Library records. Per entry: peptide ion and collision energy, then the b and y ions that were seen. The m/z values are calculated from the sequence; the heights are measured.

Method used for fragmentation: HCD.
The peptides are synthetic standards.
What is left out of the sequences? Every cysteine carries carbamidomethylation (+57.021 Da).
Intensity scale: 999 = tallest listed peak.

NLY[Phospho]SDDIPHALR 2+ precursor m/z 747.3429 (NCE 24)
175.119 110 y1
228.134 200 b2
288.203 80 y2
359.240 60 y3
471.164 170 b3
496.299 50 y4
558.196 30 b4
593.352 999 y5
633.779 240 y10²⁺
673.223 50 b5
690.321 90 y11²⁺
706.436 220 y6
788.250 220 b6
821.463 70 y7
901.334 200 b7
936.490 70 y8
1023.522 290 y9
1135.446 30 b9
1206.483 30 b10
1266.551 320 y10
1319.567 30 b11

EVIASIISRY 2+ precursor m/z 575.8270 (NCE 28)
182.081 40 y1
229.118 519 b2
326.195 20 y5²⁺
338.182 40 y2
342.202 180 b3
413.239 70 b4
425.214 240 y3
461.771 50 y8²⁺
485.290 10 b9²⁺
500.271 30 b5
538.298 549 y4
613.356 10 b6
651.382 330 y5
738.414 959 y6
809.452 999 y7
922.536 599 y8
969.573 20 b9

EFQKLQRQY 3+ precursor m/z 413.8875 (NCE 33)
182.081 270 y1
310.140 40 y2
418.243 410 y6²⁺
466.241 579 y3
482.272 70 y7²⁺
555.806 20 y8²⁺
594.299 959 y4
707.383 999 y5
835.478 130 y6

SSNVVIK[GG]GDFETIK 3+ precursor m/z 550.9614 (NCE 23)
147.113 60 y1
175.071 240 b2
260.197 20 y2
289.114 150 b3
319.181 20 y5²⁺
361.245 50 y3
388.183 330 b4
405.206 10 y7²⁺
421.740 30 b7²⁺
487.251 270 b5
490.287 60 y4
507.764 20 b9²⁺
526.275 999 y8²⁺
582.817 739 y9²⁺
600.335 170 b6
632.351 929 y10²⁺
637.356 150 y5
681.885 330 y11²⁺
738.906 569 y12²⁺
752.383 130 y6
782.422 130 y13²⁺
809.404 689 y7
1051.542 130 y8
1164.626 60 y9
1263.694 30 y10

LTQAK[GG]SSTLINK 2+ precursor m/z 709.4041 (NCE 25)
147.113 150 y1
215.139 180 b2
261.156 749 y2
343.198 150 b3
374.240 300 y3
414.235 240 b4
487.324 170 y4
538.309 50 y9²⁺
588.372 110 y5
602.338 609 y10²⁺
652.862 899 y11²⁺
656.373 390 b5
675.404 240 y6
743.405 140 b6
762.436 999 y7
830.437 90 b7
931.484 130 b8
1004.573 649 y8
1044.568 240 b9
1075.611 909 y9
1157.652 470 b10
1203.669 260 y10
1271.695 90 b11

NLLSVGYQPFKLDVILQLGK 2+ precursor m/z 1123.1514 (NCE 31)
147.113 90 y1
204.134 320 y2
228.134 599 b2
317.218 390 y3
341.218 500 b3
428.250 370 b4
445.277 210 y4
558.361 270 y5
584.340 130 b6
671.445 190 y6
738.398 110 b13²⁺
770.513 100 y7
787.932 130 b14²⁺
844.475 80 b15²⁺
859.996 220 y15²⁺
909.530 160 y16²⁺
953.046 120 y17²⁺
998.624 110 y9
1009.588 250 y18²⁺
1370.841 999 y12
1475.789 170 b13
1574.858 120 b14
1718.984 440 y15
1801.026 100 b16
1929.084 120 b17

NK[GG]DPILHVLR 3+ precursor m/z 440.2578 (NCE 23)
175.119 70 y1
262.669 210 y4²⁺
288.203 90 y2
319.211 90 y5²⁺
357.188 220 b2
387.271 210 y3
424.279 999 y7²⁺
466.751 60 b7²⁺
472.215 310 b3
481.793 849 y8²⁺
524.330 410 y4
569.268 20 b4
602.862 320 y9²⁺
637.414 280 y5
682.352 140 b5
795.436 80 b6
847.551 80 y7

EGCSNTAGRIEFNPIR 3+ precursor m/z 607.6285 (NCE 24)
175.119 50 y1
187.071 30 b2
193.132 30 y3²⁺
323.687 40 y5²⁺
347.102 100 b3
385.256 140 y3
434.134 10 b4
444.751 10 y7²⁺
499.299 130 y4
522.801 50 y8²⁺
523.738 20 b10²⁺
548.177 10 b5
551.312 719 y9²⁺
586.830 829 y10²⁺
588.259 30 b11²⁺
637.354 929 y11²⁺
646.367 280 y5
694.376 629 y12²⁺
718.815 10 b13²⁺
737.892 999 y13²⁺
767.341 60 b14²⁺
775.410 170 y6
817.907 210 y14²⁺
846.418 100 y15²⁺
888.494 50 y7

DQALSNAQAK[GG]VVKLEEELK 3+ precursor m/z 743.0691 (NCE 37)
147.113 170 y1
244.093 999 b2
260.197 160 y2
315.130 430 b3
389.239 60 y3
518.282 100 y4
647.325 110 y5
664.893 30 y10²⁺
700.411 30 y11²⁺
760.409 140 y6
764.441 40 y12²⁺
799.959 50 y13²⁺
856.981 40 y14²⁺
888.504 160 y7
900.497 90 y15²⁺
957.039 30 y16²⁺
987.572 170 y8
992.557 30 y17²⁺
1086.641 130 y9
1328.778 60 y10
1399.816 90 y11

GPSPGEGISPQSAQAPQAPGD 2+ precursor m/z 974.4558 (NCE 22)
155.081 40 b2
242.114 10 b3
288.119 999 y3
359.156 170 y4
525.230 40 b6
584.267 509 y6
655.305 150 y7
695.336 150 b8
782.368 150 b9
783.363 70 y8
854.400 20 y9
879.421 40 b10
941.432 30 y10
1007.479 40 b11
1094.511 20 b12
1165.548 50 b13
1166.544 140 y12
1253.576 80 y13
1293.607 90 b14
1364.644 260 b15
1423.681 10 y15
1589.755 40 b17
1660.792 260 b18

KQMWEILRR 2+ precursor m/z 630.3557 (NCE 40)
175.119 999 y1
257.161 104 b2
388.201 65 b3
436.759 26 y6²⁺
444.304 39 y3
502.279 78 y7²⁺
557.388 65 y4
566.308 117 y8²⁺
574.281 26 b4
686.431 39 y5
703.323 52 b5
816.407 26 b6
872.510 104 y6
929.491 26 b7
1003.551 143 y7
1085.592 52 b8
1131.609 143 y8